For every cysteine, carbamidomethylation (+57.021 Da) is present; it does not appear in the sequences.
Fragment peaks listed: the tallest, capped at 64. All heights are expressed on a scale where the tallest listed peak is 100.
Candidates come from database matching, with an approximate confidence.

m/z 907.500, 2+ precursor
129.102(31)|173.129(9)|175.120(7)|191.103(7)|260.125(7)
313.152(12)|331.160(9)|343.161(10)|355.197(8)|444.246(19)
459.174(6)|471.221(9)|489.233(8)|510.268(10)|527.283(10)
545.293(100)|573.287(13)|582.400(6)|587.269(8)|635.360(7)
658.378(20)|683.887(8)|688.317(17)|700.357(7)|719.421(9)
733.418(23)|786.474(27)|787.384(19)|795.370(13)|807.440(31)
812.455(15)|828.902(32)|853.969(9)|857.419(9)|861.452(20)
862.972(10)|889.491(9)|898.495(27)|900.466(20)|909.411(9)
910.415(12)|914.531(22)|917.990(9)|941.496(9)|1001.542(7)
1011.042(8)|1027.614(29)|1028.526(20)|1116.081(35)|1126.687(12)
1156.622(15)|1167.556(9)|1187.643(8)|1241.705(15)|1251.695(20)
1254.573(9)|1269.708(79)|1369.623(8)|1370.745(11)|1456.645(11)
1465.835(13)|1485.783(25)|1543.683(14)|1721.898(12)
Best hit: SLKDEDVLQKLPVGTTA (secure)
Formula: C79H136N20O28
Calculated mass: 1812.9833 Da
Backbone bonds with an ion: 14 of 16
Protein: Very-long-chain enoyl-CoA reductase (TECR, Q9NZ01)
Protein positions: 58-74
Neutral mass: 1812.985 Da
Order not fixed by the main ion series: S1-L2, G14-T15
Labelled peaks: 173.129 a2, 191.103 y2, 260.125 internal GTT, 331.160 y4-H2O, 355.197 internal PVGT, 444.246 b4, 459.174 internal DEDV, 527.283 y6-H2O, 545.293 y6, 573.287 b5, 635.360 b11++, 658.378 y7, 683.887 b12++, 688.317 b6, 733.418 b13++, 786.474 y8, 787.384 b7, 807.440 y15++, 812.455 b15++, 853.969 b16-H2O++, 862.972 b16++, 898.495 precursor-H2O++, 900.466 b8, 914.531 y9, 1027.614 y10, 1028.526 b9, 1126.687 y11, 1156.622 b10, 1241.705 y12, 1251.695 b11-H2O, 1269.708 b11, 1370.745 y13, 1465.835 b13, 1485.783 y14

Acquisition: Organism: Homo sapiens. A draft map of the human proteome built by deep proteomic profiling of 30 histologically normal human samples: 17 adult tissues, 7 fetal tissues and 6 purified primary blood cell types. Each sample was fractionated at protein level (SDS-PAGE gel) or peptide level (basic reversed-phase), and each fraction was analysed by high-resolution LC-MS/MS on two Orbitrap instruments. Sample details: clinical group: histologically normal; time: fetal; material: liver; extract: basic reversed-phase peptide fractionation; method: basic reversed-phase fractionation, LTQ Orbitrap Elite; fraction: 13. How were the ions fragmented? By HCD.